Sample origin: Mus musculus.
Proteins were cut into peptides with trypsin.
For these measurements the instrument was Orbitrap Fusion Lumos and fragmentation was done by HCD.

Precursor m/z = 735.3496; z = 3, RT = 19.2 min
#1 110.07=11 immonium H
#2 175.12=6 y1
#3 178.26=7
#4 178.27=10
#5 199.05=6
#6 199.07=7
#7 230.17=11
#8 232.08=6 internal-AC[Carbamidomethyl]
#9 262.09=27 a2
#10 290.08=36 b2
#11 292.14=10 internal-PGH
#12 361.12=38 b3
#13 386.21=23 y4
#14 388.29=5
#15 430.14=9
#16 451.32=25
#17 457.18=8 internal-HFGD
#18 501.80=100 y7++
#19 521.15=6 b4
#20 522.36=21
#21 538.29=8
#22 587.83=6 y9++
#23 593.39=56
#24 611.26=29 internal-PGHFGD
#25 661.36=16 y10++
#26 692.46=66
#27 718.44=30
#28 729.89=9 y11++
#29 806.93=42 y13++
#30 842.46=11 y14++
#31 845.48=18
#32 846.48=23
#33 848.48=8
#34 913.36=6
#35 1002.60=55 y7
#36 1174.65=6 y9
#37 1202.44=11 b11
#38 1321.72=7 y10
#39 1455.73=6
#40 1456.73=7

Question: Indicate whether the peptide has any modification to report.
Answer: Yes: carbamidomethylation on C1, carbamidomethylation on C4 and a TMTpro tag on K14.

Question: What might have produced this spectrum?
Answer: C[Carbamidomethyl]EAC[Carbamidomethyl]APGHFGDPSK[TMTpro]PGGR
Reliability: 99%